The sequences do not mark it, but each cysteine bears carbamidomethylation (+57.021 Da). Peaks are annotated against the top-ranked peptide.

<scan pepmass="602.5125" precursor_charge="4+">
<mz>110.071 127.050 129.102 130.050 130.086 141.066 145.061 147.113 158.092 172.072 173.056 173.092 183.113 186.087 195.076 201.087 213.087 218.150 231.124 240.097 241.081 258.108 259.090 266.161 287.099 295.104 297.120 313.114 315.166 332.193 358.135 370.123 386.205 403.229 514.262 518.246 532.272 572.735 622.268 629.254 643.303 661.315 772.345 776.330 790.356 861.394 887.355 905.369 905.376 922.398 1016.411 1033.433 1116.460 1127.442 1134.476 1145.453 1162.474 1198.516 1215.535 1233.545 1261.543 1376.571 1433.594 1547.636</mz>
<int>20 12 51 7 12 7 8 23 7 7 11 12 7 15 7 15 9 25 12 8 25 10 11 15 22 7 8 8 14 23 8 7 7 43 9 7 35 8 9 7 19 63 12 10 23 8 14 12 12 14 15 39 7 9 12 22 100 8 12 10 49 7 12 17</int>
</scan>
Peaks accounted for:
| m/z | ion |
|---|---|
| 147.113 | y1 +K |
| 218.150 | y2 +A |
| 332.193 | y3 +N |
| 403.229 | y4 +A |
| 532.272 | y5 +E |
| 661.315 | y6 +E |
| 790.356 | y7 +E |
| 861.394 | y8 +A |
| 266.161 | b2 +KH |
| 518.246 | b4 +HD |
| 776.330 | b6 +EE |
| 905.376 | b7 +E |
| 1033.433 | b8 +Q |
| 1162.474 | b9 +E |
| 1261.543 | b10 +V |
| 129.102 | y1-H2O |
| 130.086 | y1-NH3 |
| 315.166 | y3-NH3 |
| 386.205 | y4-NH3 |
| 514.262 | y5-H2O |
| 643.303 | y6-H2O |
| 772.345 | y7-H2O |
| 1016.411 | b8-NH3 |
| 1145.453 | b9-NH3 |
| 572.735 | b9-H2O^2+ |
| 622.268 | b10-H2O^2+ |
| 1134.476 | a9 |
| 1233.545 | a10 |
| 158.092 | int(NA-CO) |
| 172.072 | int(NG) |
| 173.092 | int(AE-CO) |
| 186.087 | int(NA) |
| 201.087 | int(AE) |
| 240.097 | int(EQ-H2O) |
| 241.081 | int(EE-H2O) |
| 258.108 | int(EQ) |
| 259.090 | int(EE) |
| 110.071 | immonium H |
Peptide call: KHHDEEEQEVNGNAEEEANAK
Match probability: 99%
PTMs: none; Precursor error: -4.6 ppm; Share of listed intensity explained: 76%

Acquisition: The study covers Spodoptera frugiperda and Trichoplusia ni. Sample conditions: strain: Sf21; material: cells; extract: tryptic peptides, high pH reversed-phase prefractionated; method: MaxQuant Andromeda peak list, HCD FTMS. Proteolytic enzyme: trypsin. These are deconvoluted peaks, so an ion of higher charge, the precursor included, can appear at its 1+ m/z.